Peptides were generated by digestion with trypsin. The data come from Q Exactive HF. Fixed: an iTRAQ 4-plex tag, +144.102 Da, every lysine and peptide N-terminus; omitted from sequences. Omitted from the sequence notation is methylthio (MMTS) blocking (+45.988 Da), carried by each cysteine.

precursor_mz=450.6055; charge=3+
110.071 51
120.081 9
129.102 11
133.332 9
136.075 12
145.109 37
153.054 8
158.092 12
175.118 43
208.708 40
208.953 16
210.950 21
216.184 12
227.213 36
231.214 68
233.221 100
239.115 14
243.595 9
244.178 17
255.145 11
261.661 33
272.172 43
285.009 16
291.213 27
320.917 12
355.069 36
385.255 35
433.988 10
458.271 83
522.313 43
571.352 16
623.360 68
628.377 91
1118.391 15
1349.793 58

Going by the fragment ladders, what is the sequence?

The neutral mass is 1348.795 Da for the 3+ precursor at m/z 450.6055.

In the y series, reading runs from the C-terminus and begins at water plus a proton (19.018):
y1 175.118: +156.100 = R
y2 272.172: +97.054 = P
y3 385.255: +113.083 = L/I
y4 522.313: +137.058 = H
y5 623.360: +101.047 = T
From the last y ion to the intact peptide (MH+): 726.44 = a gap of unknown composition

b ladder as read from the N-terminus, with a proton (1.007) as the base:
b1 244.178: +243.171 = V with the terminal +144.10
b3 458.271: +214.093 = possibly D + V (order not shown)
b4 571.352: +113.081 = L/I
b5 628.377: +57.025 = G

Joining the ladders at b 628.377 and y 623.360: 99.07 = V

Combined: V<gap 214.093>LGVTHLPR. These steps give only the mass of each gap. L is written for L/I.

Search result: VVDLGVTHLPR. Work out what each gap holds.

VD weighs 214.095, for the gap of 214.093.
Calculated mass 1348.795 Da; observed 1348.795 Da.

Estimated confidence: near certain
Explained peaks: 175.118 [y1]; 272.172 [y2]; 385.255 [y3]; 522.313 [y4]; 261.661 [y4++]; 623.360 [y5]; 244.178 [b1]; 458.271 [b3]; 571.352 [b4]; 628.377 [b5]; 158.092 [y1-NH3]; 255.145 [y2-NH3]; 216.184 [a1]; 1349.793 [precursor]; 239.115 [int TH]; 110.071 [imm H]; 145.109 [cleaved tag]